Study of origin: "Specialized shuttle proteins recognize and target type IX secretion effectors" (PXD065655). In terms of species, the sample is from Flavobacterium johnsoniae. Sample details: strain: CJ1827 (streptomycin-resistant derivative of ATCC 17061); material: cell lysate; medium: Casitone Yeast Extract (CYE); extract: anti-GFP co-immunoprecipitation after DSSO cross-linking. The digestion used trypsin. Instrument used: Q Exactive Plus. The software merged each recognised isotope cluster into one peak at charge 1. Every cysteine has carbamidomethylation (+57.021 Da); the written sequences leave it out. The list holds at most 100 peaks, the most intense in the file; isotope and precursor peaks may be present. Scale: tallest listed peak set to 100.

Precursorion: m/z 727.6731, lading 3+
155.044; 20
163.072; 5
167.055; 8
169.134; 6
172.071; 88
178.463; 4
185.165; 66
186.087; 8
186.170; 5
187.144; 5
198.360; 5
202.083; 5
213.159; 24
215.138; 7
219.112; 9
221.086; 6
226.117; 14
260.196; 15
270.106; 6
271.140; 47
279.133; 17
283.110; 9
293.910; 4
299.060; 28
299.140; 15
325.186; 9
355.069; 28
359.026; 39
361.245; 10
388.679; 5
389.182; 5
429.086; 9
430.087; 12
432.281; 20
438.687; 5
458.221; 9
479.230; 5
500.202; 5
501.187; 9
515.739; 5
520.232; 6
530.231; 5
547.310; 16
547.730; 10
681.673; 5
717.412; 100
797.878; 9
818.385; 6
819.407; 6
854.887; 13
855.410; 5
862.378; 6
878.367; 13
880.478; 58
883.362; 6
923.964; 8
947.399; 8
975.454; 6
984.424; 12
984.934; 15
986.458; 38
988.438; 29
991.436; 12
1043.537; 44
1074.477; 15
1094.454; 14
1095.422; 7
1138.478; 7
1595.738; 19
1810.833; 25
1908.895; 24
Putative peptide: GNVVTNPGDLM(+15.99)YYGIDATIK plus an aluminium ion in place of three protons (+23.958 Da), site not determined 90%
Measured neutral mass: 2179.997 Da
Labelled peaks: b2-NH3 = 155.044; b2 = 172.071; y2 = 260.196; b3 = 271.140; y3 = 361.245; y4 = 432.281; y5 = 547.310; y7 = 717.412; b9 = 878.367; y8 = 880.478; b10 = 991.436; y9 = 1043.537; b11-CH4SO = 1074.477; b11 = 1138.478